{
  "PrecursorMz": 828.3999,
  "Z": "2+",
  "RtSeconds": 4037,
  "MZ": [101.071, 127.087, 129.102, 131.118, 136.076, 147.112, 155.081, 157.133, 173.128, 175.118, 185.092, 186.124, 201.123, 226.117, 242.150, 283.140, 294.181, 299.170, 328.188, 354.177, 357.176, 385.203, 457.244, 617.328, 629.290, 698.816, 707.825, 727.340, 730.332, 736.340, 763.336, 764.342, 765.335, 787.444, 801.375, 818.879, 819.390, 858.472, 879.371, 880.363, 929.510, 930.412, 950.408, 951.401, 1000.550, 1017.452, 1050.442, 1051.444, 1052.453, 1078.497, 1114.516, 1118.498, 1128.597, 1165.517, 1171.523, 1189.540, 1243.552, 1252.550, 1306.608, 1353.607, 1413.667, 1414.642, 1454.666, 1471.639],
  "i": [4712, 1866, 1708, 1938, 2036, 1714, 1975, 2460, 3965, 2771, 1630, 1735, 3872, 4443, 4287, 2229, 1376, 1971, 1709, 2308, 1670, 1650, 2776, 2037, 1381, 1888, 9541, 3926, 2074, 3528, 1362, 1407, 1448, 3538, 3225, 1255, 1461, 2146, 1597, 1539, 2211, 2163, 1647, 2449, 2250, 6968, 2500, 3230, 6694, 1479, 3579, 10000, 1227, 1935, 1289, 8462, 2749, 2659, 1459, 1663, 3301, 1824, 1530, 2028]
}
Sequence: ALGPQATSEATGDYFK, probability 0.99
Mods: none | Elemental formula: C73H110N18O26 | Explained intensity: 52% | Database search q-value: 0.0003 | Order taken from the database: A1-L2, P4-Q5, G12-D13
Annotation: 101.07 [immonium Q] | 127.09 [GP-CO internal] | 129.10 [y1-H2O] | 136.08 [immonium Y] | 147.11 [y1] | 155.08 [GP internal] | 157.13 [a2] | 226.12 [PQ internal] | 242.15 [b3] | 283.14 [GPQ internal] | 294.18 [y2] | 354.18 [GPQA internal] | 457.24 [y3] | 629.29 [y5] | 698.82 [y13-H2O++] | 707.83 [y13++] | 727.34 [y14-H2O++] | 730.33 [y6] | 736.34 [y14++] | 801.38 [y7] | 819.39 [p-H2O++] | 930.41 [y8] | 1017.45 [y9] | 1118.50 [y10] | 1171.52 [y11-H2O] | 1189.54 [y11] | 1414.64 [y13]

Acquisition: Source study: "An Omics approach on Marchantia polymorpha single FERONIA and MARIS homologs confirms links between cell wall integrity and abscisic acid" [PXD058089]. Taxon: Marchantia polymorpha. Sample conditions: run type: fraction series; material: thallus with rhizoids; pooled conditions: Tak-1, Tak-2, Mpfer-1, Mpmri-1; extract: strong cation exchange fractionation; fraction: SCX fraction 5. Protease for the digest: trypsin. The fragmentation method was HCD, and the measurements were made on Q Exactive Plus.